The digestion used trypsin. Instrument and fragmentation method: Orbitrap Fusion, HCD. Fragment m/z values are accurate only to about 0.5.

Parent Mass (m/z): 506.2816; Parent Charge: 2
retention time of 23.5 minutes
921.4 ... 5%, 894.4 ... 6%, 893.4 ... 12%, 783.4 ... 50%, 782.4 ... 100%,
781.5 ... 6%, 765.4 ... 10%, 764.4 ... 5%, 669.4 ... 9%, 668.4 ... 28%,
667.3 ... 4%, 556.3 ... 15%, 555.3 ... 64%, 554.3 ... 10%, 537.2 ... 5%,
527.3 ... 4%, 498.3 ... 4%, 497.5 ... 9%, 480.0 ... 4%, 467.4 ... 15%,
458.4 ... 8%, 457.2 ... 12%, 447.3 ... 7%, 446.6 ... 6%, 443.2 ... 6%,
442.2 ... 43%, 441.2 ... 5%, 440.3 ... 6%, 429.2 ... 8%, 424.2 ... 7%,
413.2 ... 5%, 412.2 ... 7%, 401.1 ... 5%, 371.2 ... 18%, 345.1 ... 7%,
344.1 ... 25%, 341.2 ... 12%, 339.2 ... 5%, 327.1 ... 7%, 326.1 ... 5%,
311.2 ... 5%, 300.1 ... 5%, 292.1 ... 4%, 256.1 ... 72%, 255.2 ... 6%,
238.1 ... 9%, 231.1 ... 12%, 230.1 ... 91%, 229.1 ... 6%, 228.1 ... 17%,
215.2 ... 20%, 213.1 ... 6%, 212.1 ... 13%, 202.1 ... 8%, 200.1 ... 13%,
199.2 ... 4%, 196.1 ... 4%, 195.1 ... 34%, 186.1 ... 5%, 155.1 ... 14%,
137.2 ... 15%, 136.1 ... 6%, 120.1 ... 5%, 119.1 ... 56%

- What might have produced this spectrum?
  * TQNIIADTK[Label:13C(6)15N(2)] (almost certain, 99%)

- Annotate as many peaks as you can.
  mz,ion
137.2,y1-H2O
155.1,y1
202.1,a2
212.1,b2-H2O
230.1,b2
238.1,y2-H2O
256.1,y2
326.1,b3-H2O
327.1,b3-NH3
344.1,b3
371.2,y3
424.2,y4-H2O
429.2,a4
440.3,b4-NH3
442.2,y4
443.2,y4 isotope
457.2,b4
497.5,p-H2O++
537.2,y5-H2O
555.3,y5
556.3,y5 isotope
668.4,y6
669.4,y6 isotope
764.4,y7-H2O
765.4,y7-NH3
782.4,y7
783.4,y7 isotope
893.4,y8-NH3
894.4,y8-NH3 isotope

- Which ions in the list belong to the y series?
  y1, y2, y3, y4, y5, y6 and y7.